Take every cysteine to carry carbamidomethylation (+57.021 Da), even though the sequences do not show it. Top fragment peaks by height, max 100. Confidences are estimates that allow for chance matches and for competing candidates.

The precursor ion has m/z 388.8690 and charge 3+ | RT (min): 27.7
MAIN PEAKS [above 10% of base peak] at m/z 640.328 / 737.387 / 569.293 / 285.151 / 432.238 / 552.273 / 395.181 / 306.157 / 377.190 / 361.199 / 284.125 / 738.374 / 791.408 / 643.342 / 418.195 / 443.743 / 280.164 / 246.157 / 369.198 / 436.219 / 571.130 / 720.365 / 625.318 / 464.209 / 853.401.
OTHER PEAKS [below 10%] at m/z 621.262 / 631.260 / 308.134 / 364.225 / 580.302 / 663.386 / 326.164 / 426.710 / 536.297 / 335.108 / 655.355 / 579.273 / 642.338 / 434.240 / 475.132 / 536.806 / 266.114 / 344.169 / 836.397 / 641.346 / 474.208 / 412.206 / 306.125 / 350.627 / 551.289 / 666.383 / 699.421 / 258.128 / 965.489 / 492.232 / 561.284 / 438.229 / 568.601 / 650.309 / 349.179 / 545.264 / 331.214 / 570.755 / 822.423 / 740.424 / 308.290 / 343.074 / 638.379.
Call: AAGLDPAHAWR (99%)
Modified residues: none; Matched intensity: 59%; Cleavages seen: 7 of 10; Source protein: Histidine protein kinase DivJ (divJ, Q03228); Position in protein: 29-39; Species: Caulobacter vibrioides; Neutral mass: 1163.585 Da; Stretches of unproven order: A1-G3, W10-R11
Marked peaks: 640.328 is y5 | 737.387 is y6 | 569.293 is y4 | 285.151 is y4²⁺ | 432.238 is y3 | 552.273 is y4-NH3 | 395.181 is int HAW | 306.157 is int PAH | 361.199 is y2 | 284.125 is int DPA | 418.195 is y7-NH3²⁺ | 369.198 is y6²⁺ | 720.365 is y6-NH3 | 426.710 is y7²⁺ | 344.169 is y2-NH3 | 551.289 is y4-H2O | 965.489 is y8

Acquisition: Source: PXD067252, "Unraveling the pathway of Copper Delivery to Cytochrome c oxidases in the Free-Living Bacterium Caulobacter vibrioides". The sample analysed here came from Caulobacter vibrioides NA1000. Digested with trypsin. Instrument | timsTOF Pro.